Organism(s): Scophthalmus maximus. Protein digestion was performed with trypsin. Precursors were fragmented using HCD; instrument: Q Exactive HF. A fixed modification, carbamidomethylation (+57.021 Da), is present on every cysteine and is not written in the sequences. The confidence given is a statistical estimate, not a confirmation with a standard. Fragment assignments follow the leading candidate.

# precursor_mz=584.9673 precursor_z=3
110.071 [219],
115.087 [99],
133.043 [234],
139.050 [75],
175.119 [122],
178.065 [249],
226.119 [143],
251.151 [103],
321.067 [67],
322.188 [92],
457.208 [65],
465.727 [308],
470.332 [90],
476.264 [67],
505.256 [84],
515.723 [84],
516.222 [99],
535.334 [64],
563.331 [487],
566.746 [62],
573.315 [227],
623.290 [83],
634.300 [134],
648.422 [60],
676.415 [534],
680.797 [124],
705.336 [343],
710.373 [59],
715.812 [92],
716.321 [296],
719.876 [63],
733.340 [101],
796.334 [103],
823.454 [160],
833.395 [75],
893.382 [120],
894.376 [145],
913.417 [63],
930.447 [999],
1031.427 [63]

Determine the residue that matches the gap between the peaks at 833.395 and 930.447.
Between the peaks lies a gap of 97.052, matching proline (P), for which the residue mass is 97.053.

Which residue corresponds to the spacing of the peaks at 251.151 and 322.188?
The spacing of 71.037 matches alanine (A), whose residue mass is 71.037.

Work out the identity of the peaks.
| m/z | ion |
|---|---|
| 175.119 | y_1 +R |
| 505.256 | y_4 +MQA |
| 634.300 | y_5 +E |
| 705.336 | y_6 +A |
| 833.395 | y_7 +Q |
| 930.447 | y_8 +P |
| 465.727 | y_8++ |
| 251.151 | b_2 +IH |
| 322.188 | b_3 +A |
| 563.331 | b_6 +LGA |
| 676.415 | b_7 +I |
| 823.454 | b_8 +M(+15.99) |
| 913.417 | y_8-NH3 |
| 535.334 | a_6 |
| 648.422 | a_7 |
| 226.119 | internal PQ |
| 110.071 | immonium H |

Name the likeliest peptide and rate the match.
- IHALGAIM(+15.99)PQAEMQAR - 0.99

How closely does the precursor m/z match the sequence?
By calculation the m/z is 584.9676, which means an error of -0.6 ppm.

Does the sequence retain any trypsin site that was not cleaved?
No.